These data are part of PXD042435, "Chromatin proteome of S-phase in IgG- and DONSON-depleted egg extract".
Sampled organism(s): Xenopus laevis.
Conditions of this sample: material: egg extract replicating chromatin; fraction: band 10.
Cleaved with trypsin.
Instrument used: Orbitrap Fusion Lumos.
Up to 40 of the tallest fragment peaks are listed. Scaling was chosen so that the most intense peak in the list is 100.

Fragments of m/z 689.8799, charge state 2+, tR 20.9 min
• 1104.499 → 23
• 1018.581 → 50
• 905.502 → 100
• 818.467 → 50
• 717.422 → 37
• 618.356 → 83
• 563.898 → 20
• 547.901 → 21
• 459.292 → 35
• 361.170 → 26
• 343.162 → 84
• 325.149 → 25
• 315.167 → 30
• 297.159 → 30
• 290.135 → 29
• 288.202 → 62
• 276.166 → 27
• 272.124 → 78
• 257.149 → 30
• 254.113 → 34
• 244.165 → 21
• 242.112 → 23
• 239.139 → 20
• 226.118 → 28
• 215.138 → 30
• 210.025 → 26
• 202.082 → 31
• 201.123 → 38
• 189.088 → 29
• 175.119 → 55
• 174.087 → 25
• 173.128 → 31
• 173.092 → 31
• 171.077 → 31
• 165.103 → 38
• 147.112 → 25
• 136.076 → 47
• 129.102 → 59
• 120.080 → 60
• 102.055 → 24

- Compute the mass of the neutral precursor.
  Neutral mass = 2 × (m/z − 1.00728) = 1377.745 Da.

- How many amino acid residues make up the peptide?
  14 residues.

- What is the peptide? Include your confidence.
  TSTALSTVGTAITR
Estimated confidence: 0.99

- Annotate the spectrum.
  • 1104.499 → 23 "?"
• 1018.581 → 50 "y10"
• 905.502 → 100 "y9"
• 818.467 → 50 "y8"
• 717.422 → 37 "y7"
• 618.356 → 83 "y6"
• 563.898 → 20 "?"
• 547.901 → 21 "?"
• 459.292 → 35 "?"
• 361.170 → 26 "b4"
• 343.162 → 84 "b4-H2O"
• 325.149 → 25 "?"
• 315.167 → 30 "?"
• 297.159 → 30 "?"
• 290.135 → 29 "b3"
• 288.202 → 62 "?"
• 276.166 → 27 "y2"
• 272.124 → 78 "b3-H2O"
• 257.149 → 30 "?"
• 254.113 → 34 "?"
• 244.165 → 21 "?"
• 242.112 → 23 "?"
• 239.139 → 20 "?"
• 226.118 → 28 "?"
• 215.138 → 30 "int. IT"
• 210.025 → 26 "?"
• 202.082 → 31 "?"
• 201.123 → 38 "int. LS"
• 189.088 → 29 "b2"
• 175.119 → 55 "y1"
• 174.087 → 25 "?"
• 173.128 → 31 "int. LS-CO"
• 173.092 → 31 "int. TA"
• 171.077 → 31 "b2-H2O"
• 165.103 → 38 "?"
• 147.112 → 25 "?"
• 136.076 → 47 "?"
• 129.102 → 59 "?"
• 120.080 → 60 "?"
• 102.055 → 24 "?"

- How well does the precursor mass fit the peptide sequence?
  Error -0.8 ppm vs. calculated m/z 689.8805.

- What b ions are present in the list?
  b2, b3 and b4.

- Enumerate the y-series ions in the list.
  y1, y2, y6, y7, y8, y9 and y10.